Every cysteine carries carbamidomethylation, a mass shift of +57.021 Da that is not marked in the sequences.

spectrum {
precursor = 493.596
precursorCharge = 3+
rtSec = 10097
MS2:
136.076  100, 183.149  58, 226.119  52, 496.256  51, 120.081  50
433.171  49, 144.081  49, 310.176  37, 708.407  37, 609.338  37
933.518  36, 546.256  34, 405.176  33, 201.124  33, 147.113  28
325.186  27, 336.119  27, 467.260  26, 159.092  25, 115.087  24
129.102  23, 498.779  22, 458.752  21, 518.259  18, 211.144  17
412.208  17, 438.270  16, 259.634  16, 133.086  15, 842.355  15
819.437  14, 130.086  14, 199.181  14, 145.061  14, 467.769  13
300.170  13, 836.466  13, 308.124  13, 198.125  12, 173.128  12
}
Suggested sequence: N(+0.98)GYPIPQVIWYK
Posterior probability: 99%
Other possibilities: nothing close
Modified residues: deamidation on N1; Formula: C73H103N15O18; Intensity explained: 75%; Bonds covered: 9 of 11; Residues the ladder does not order: N1-Y3
Assigned peaks: y1-H2O = 129.102 | y1-NH3 = 130.086 | Y immonium = 136.076 | a2 = 145.061 | y1 = 147.113 | W immonium = 159.092 | int(PI-CO) = 183.149 | int(PQ-CO) = 198.125 | int(PI) = 211.144 | int(PQ) = 226.119 | int(IW) = 300.170 | a3 = 308.124 | y2 = 310.176 | int(PQV) = 325.186 | b3 = 336.119 | a4 = 405.176 | b4 = 433.171 | int(IPQV) = 438.270 | y7-NH3++ = 458.752 | y7++ = 467.260 | y3 = 496.256 | a5 = 518.259 | b5 = 546.256 | y4 = 609.338 | y5 = 708.407 | y6-NH3 = 819.437 | y6 = 836.466 | y7 = 933.518

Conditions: The sample material stems from Homo sapiens. Digestion was done with trypsin. How were the ions fragmented? By HCD.